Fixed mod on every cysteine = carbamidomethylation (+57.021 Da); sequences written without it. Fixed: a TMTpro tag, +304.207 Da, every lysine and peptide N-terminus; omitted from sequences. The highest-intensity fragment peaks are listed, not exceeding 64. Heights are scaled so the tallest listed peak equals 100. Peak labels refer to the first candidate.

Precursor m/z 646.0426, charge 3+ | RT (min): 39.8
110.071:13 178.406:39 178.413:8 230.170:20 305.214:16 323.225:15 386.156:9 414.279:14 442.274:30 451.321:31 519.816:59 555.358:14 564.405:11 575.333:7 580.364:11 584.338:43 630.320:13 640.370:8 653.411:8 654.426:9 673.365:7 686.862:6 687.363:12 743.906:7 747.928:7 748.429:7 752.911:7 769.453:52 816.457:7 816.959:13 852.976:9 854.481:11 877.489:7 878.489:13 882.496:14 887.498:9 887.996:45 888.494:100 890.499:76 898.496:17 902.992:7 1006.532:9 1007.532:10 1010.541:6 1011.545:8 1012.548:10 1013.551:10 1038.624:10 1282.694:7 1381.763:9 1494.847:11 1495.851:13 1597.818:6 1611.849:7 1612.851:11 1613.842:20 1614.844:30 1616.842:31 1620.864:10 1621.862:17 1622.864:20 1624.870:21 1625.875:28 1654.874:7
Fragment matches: no ion series assigned
Proposed sequence: no reliable match

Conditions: The sample was taken from Homo sapiens. Experimental condition: strain: HCT116; material: cell lysate; extract: soluble fraction after 48-58 °C heat gradient; multiplexed treatments: water control, O-acetyl-ADP-ribose, ADP-ribose, nicotinamide, NAD, AMP (1 mM each). Digestion was done with trypsin. MS2 spectra: HCD, acquired on Orbitrap Fusion Lumos.